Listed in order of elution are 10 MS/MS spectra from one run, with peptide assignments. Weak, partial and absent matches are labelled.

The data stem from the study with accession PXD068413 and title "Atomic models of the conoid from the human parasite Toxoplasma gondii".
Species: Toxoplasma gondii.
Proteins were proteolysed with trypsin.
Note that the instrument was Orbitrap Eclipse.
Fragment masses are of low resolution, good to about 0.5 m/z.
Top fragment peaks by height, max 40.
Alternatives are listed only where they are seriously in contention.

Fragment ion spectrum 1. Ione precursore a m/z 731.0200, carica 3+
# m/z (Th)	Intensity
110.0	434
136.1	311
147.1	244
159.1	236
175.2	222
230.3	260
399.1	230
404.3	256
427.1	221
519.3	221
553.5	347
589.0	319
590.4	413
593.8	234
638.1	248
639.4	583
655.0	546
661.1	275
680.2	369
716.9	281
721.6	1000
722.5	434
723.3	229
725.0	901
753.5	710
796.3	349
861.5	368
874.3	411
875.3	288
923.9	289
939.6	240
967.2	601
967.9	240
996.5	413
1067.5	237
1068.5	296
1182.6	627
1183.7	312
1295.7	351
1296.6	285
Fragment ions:
m/z 110.0: imm H
m/z 136.1: imm Y
m/z 175.2: y1
m/z 230.3: a2
m/z 404.3: y3
m/z 427.1: y7^2+
m/z 519.3: y4
m/z 553.5: b11-H2O^2+
m/z 589.0: b12-H2O^2+
m/z 590.4: y5
m/z 661.1: b14-H2O^2+
m/z 716.9: y13^2+
m/z 725.0: precursor-H2O^3+
m/z 753.5: y6
m/z 796.3: y15^2+
m/z 874.3: y17^2+
m/z 923.9: y18^2+
m/z 939.6: y8
m/z 967.2: y19^2+
m/z 996.5: y9
m/z 1067.5: y10
m/z 1182.6: y11
m/z 1183.7: y11 13C
m/z 1295.7: y12
m/z 1296.6: y12 13C
Interpretation: QESVGVSAHLDAGSVYADQTR as its M+1 isotope
Posterior probability: 0.99
Other candidates: -
Formula: C91H144N28O35; Matched intensity: 63%; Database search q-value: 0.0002

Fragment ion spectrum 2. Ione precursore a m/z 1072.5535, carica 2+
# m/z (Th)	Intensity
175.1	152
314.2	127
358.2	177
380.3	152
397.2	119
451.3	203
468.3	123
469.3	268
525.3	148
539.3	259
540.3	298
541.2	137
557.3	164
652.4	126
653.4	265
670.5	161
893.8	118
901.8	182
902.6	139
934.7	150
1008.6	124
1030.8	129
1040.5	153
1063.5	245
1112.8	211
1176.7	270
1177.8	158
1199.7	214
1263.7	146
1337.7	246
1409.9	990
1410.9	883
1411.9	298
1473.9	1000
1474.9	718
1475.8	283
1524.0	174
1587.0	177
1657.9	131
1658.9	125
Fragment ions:
m/z 175.1: y1
m/z 314.2: b3
m/z 397.2: b4-H2O
m/z 468.3: b5-H2O
m/z 469.3: b5-NH3
m/z 539.3: b6-H2O
m/z 540.3: b6-NH3
m/z 541.2: b6-NH3 13C
m/z 557.3: b6
m/z 652.4: b7-H2O
m/z 653.4: b7-NH3
m/z 670.5: b7
m/z 1063.5: precursor-H2O^2+
m/z 1176.7: y9
m/z 1177.8: b12
m/z 1263.7: y10
m/z 1473.9: y12
m/z 1474.9: y12 13C
m/z 1587.0: y13
m/z 1657.9: y14
m/z 1658.9: y14 13C
Interpretation: QANTAALPISPIIC[Carbamidomethyl]ENM[Oxidation]KR as its M+1 isotope
Posterior probability: 0.90
Other candidates: -
Formula: C90H155N27O29S2; Matched intensity: 51%; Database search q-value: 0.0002

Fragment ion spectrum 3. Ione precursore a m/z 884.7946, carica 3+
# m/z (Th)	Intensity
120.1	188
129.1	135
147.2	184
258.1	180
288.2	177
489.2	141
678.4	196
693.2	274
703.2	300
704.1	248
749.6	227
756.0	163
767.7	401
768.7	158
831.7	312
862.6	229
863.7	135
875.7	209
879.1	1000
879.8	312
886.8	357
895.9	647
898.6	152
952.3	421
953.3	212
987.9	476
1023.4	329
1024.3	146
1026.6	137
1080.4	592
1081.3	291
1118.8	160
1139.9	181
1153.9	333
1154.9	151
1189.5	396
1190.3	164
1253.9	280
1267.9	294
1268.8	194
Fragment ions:
m/z 120.1: imm F
m/z 147.2: y1
m/z 258.1: y2-NH3
m/z 678.4: y6
m/z 693.2: y12^2+
m/z 703.2: b12^2+
m/z 749.6: y7
m/z 767.7: b13^2+
m/z 831.7: b14^2+
m/z 862.6: y8
m/z 863.7: y8 13C
m/z 886.8: b15-H2O^2+
m/z 895.9: b15^2+
m/z 898.6: b8
m/z 952.3: b16^2+
m/z 987.9: b17^2+
m/z 1023.4: b18^2+
m/z 1026.6: b9
m/z 1080.4: b19^2+
m/z 1118.8: y10
m/z 1139.9: b10
m/z 1153.9: b20^2+
m/z 1189.5: b21^2+
m/z 1267.9: b11
m/z 1268.8: b11 13C
Interpretation: ASNDRLQIQLQHEQQLAANFAQK as its M+1 isotope
Posterior probability: 0.80
Other candidates: ASNDRLQIQLQ[Deamidated]HEQQLAANFAQK - 0.15
Deamidation and a 13C precursor both add about 1 Da.

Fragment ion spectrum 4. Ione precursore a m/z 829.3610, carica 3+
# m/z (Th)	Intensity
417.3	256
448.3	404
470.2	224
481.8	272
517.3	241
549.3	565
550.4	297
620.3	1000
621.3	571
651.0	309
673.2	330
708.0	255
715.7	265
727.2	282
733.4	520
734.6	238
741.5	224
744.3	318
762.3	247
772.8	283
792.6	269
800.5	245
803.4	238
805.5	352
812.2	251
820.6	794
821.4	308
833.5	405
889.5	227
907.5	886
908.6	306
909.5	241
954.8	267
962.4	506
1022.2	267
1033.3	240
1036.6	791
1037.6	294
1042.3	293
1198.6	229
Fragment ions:
m/z 448.3: y4
m/z 481.8: b10^2+
m/z 517.3: b11^2+
m/z 549.3: y5
m/z 620.3: y6
m/z 727.2: y14^2+
m/z 733.4: y7
m/z 744.3: b8-H2O
m/z 762.3: b8
m/z 803.4: y8-NH3
m/z 820.6: y8
m/z 821.4: y8 13C
m/z 833.5: b17^2+
m/z 907.5: y9
m/z 908.6: y9 13C
m/z 962.4: b10
m/z 1033.3: b11
m/z 1036.6: y10
m/z 1037.6: y10 13C
Interpretation: EGM[Oxidation]GNGEAAEAESSLESSLATGESR as its M+1 isotope
Posterior probability: 0.90
Other candidates: -
Formula: C96H157N29O46S; Matched intensity: 59%; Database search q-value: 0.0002

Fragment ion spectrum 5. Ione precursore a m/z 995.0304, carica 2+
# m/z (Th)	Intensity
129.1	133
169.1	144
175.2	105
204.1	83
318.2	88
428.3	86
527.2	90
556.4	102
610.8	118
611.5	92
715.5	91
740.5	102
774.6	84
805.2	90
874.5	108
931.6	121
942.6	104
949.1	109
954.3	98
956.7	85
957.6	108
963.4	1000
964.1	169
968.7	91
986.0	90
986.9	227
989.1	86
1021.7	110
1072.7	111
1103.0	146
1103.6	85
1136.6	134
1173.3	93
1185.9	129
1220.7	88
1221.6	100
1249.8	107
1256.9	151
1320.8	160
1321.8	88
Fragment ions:
m/z 175.2: y1
m/z 556.4: b5
m/z 740.5: b7
m/z 774.6: y8 or y15^2+
m/z 968.7: b9
Interpretation: KLAQDLALDM[Oxidation]VEGSAALAR as its M+1 isotope
Posterior probability: 0.85
Other candidates: -
Formula: C84H146N24O29S; Matched intensity: 9%; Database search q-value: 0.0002

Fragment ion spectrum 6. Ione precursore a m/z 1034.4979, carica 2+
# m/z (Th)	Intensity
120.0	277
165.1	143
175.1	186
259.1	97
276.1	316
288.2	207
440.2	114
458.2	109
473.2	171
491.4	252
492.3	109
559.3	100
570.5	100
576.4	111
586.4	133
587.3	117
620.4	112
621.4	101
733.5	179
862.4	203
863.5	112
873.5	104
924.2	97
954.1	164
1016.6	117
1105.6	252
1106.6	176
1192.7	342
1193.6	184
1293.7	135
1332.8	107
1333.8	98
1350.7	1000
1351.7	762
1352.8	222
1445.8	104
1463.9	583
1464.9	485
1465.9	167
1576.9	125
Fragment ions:
m/z 175.1: y1
m/z 259.1: b2-NH3
m/z 276.1: b2
m/z 473.2: b4-H2O or y5-H2O
m/z 491.4: b4 or y5
m/z 576.4: a5
m/z 586.4: b5-H2O
m/z 620.4: y6
m/z 862.4: y8
m/z 863.5: y8 13C
m/z 1105.6: y10
m/z 1106.6: y10 13C
m/z 1192.7: y11
m/z 1193.6: y11 13C
m/z 1293.7: y12
m/z 1332.8: y13-H2O
m/z 1333.8: y13-H2O 13C
m/z 1350.7: y13
m/z 1351.7: y13 13C
m/z 1445.8: y14-H2O
m/z 1463.9: y14
m/z 1464.9: y14 13C
m/z 1576.9: y15 or b14
Interpretation: FQNTLLGTSGWNQESGTAR as its M+1 isotope
Posterior probability: 0.95
Other candidates: -
Formula: C88H135N27O31; Matched intensity: 71%; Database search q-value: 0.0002

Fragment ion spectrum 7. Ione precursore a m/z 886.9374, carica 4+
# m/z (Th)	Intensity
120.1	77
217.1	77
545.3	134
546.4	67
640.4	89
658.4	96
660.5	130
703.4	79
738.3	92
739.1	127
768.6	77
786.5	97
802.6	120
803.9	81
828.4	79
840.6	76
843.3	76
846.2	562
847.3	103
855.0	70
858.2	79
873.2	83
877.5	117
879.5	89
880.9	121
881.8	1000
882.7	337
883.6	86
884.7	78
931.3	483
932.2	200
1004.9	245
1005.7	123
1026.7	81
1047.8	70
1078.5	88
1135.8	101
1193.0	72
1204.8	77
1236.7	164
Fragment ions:
m/z 120.1: imm F
m/z 217.1: b2
m/z 545.3: b5
m/z 640.4: b6-H2O or y7-H2O
m/z 658.4: y7 or b6
m/z 660.5: y15^2+
m/z 738.3: y16^2+
m/z 786.5: y9 or b8
m/z 802.6: y17^2+
m/z 843.3: y10
m/z 846.2: y18^2+
m/z 881.8: y19^2+
m/z 931.3: y20^2+
m/z 1004.9: y21^2+
m/z 1078.5: y22^2+
m/z 1135.8: y23^2+
m/z 1193.0: y24^2+
m/z 1204.8: y14-H2O
Interpretation: DTSQLLGASSLSNDM[Oxidation]FVASQRPPQGPGAGNLGAGAR as its M+1 isotope
Posterior probability: 0.60
Other candidates: DTSQLLGASSLSNDM[Oxidation]FVASQ[Deamidated]RPPQGPGAGNLGAGAR - 0.10; DTSQLLGASSLSN[Deamidated]DM[Oxidation]FVASQRPPQGPGAGNLGAGAR - 0.05; DTSQLLGASSLSNDM[Oxidation]FVASQRPPQ[Deamidated]GPGAGNLGAGAR - 0.05
Deamidation and a 13C precursor both add about 1 Da.

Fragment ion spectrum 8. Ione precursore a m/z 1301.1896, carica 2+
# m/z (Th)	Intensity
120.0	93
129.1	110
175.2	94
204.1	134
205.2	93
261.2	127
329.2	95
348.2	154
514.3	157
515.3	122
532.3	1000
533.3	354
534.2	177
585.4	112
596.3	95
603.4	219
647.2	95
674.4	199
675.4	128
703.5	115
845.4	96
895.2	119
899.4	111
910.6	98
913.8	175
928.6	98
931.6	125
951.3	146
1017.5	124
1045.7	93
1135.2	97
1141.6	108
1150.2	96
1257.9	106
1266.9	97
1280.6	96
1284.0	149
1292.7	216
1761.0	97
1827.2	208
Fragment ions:
m/z 120.0: imm F
m/z 129.1: y1-H2O
m/z 204.1: y2
m/z 261.2: y3
m/z 348.2: y4
m/z 514.3: y6-H2O
m/z 532.3: y6
m/z 533.3: y6 13C
m/z 585.4: y7-H2O
m/z 603.4: y7
m/z 674.4: y8
m/z 913.8: y19^2+
m/z 931.6: y11
Interpretation: GFVEQTLPSDRNLVLSGIAAPSSGGK as its M+1 isotope
Posterior probability: 0.90
Other candidates: -
Formula: C113H186N32O38; Matched intensity: 48%; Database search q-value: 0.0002

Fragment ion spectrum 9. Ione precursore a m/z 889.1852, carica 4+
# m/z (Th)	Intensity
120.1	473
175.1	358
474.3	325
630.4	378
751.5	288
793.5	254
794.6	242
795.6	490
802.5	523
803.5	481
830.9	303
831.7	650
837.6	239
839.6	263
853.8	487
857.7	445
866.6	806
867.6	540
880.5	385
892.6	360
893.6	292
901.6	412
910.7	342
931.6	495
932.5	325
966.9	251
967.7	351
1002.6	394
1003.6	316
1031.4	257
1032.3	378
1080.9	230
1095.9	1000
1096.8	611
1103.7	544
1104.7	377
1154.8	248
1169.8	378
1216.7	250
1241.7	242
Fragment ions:
m/z 120.1: imm F
m/z 175.1: y1
m/z 474.3: y3
m/z 630.4: y5
m/z 795.6: b16^2+
m/z 802.5: y7
m/z 830.9: b17^2+
m/z 857.7: b18-H2O^2+
m/z 866.6: b18^2+
m/z 931.6: y8
m/z 932.5: y8 13C
m/z 966.9: b20^2+
m/z 1002.6: y9
m/z 1003.6: y9 13C
m/z 1031.4: b21^2+ or y19-H2O^2+
m/z 1080.9: y30^3+
m/z 1095.9: b22^2+
m/z 1103.7: y10
m/z 1104.7: y10 13C
m/z 1216.7: y11
Interpretation: AAAVVLSHTHPAGDFDAASNQEFLTAEGDGVWLR as its M+1 isotope
Posterior probability: 0.95
Other candidates: -
Formula: C157H234N44O51; Matched intensity: 53%; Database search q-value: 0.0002

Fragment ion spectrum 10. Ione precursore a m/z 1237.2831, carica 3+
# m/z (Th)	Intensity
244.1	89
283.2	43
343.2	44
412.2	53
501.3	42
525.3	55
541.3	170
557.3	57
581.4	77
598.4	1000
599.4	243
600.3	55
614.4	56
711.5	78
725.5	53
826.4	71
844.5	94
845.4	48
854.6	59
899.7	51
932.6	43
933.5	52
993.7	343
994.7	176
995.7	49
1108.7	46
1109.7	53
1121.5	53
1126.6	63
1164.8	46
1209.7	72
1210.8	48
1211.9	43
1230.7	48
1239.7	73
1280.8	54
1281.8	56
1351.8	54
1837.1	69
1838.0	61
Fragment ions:
m/z 244.1: b2
m/z 343.2: b3
m/z 501.3: y4
m/z 525.3: b5-H2O
m/z 581.4: y5-NH3
m/z 598.4: y5
m/z 599.4: y5 13C
m/z 614.4: b6
m/z 711.5: y6
m/z 725.5: b7-H2O
m/z 844.5: a8
m/z 854.6: b8-H2O
m/z 993.7: y9
m/z 994.7: y9 13C
m/z 1108.7: y10
m/z 1209.7: y11
m/z 1280.8: y12
m/z 1351.8: y13
m/z 1837.1: y18
m/z 1838.0: y18 13C
Interpretation: DQVSIAEEGPIASAVEYIPTSAEAATDPNALPPQTR as its M+1 isotope
Posterior probability: 0.90
Other candidates: -
Formula: C160H254N42O59; Matched intensity: 70%; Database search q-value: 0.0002